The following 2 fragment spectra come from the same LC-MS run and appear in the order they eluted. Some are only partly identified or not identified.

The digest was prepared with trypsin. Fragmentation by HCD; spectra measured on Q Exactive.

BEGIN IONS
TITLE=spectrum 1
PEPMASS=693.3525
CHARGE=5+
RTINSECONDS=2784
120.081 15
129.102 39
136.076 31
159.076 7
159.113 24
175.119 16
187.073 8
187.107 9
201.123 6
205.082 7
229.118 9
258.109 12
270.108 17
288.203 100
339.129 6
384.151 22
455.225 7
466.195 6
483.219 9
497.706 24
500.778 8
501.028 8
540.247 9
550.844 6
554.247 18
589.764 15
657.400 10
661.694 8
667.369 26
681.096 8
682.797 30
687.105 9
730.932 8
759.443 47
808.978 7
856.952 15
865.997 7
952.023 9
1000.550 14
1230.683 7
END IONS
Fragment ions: Imm-F 120.081, a2 159.113, y1 175.119, b2 187.107, PGD internal 270.108, y2 288.203, PGDN internal 384.151, PGDNV internal 483.219, b8++ 497.706, b9++ 554.247
Interpretation: SVEM(ox)HHEQLVEGVPGDNVGFNVKNVSVKEIR, probability 60%

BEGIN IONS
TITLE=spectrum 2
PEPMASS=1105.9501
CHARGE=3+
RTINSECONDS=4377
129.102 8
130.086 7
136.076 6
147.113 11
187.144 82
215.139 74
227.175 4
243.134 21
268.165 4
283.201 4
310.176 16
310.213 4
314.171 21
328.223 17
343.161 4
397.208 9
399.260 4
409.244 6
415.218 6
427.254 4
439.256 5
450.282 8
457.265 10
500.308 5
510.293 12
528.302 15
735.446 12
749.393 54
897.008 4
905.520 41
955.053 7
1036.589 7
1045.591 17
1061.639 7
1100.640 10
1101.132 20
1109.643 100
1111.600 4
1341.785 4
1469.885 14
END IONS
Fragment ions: y1-H2O 129.102, y1-NH3 130.086, Imm-Y 136.076, y1 147.113, a2 187.144, b2 215.139, LL internal 227.175, LE internal 243.134, y2 310.176, b3-H2O 310.213, LEA internal 314.171, b3 328.223, IDN internal 343.161, y3 409.244, LLEA internal 427.254, b4-H2O 439.256, PPVR internal 450.282, b4 457.265, a5 500.308, b5-H2O 510.293, b5 528.302, y12++ 735.446, y19-H2O++ 1100.640, y19-NH3++ 1101.132, y19++ 1109.643, y11 1341.785, y12 1469.885
Interpretation: TLLEAIDNIDPPVRPSDKPLRLPLQDVYK, probability 90%
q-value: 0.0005